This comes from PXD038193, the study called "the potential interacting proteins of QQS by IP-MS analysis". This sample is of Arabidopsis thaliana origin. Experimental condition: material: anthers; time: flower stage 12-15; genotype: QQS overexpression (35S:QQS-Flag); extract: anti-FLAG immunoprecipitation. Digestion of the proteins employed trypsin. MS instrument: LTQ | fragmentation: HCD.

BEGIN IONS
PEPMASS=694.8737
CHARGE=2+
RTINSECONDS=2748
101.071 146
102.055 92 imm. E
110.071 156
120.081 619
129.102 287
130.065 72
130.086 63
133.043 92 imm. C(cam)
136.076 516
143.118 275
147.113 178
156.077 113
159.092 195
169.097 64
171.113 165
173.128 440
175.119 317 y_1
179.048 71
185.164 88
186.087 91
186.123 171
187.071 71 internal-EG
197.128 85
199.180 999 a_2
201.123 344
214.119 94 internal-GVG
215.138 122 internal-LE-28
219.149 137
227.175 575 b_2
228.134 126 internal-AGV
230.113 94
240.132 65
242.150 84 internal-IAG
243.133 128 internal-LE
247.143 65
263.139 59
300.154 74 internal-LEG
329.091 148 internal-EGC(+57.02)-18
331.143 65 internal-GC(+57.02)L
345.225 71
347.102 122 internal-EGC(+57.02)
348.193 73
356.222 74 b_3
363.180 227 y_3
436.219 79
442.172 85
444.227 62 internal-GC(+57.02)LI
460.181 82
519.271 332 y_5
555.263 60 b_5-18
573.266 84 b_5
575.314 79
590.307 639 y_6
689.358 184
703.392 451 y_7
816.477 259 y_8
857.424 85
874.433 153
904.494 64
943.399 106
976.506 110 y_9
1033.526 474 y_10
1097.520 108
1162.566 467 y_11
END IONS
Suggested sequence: LLEGC(+57.02)LIAGVGMR, 99%
Modified residues: carbamidomethylation on C5 | Calculated monoisotopic mass: 1387.7316 Da | Matched intensity: 53% | Cleavages seen: 9 of 12 | Measured neutral mass: 1387.733 Da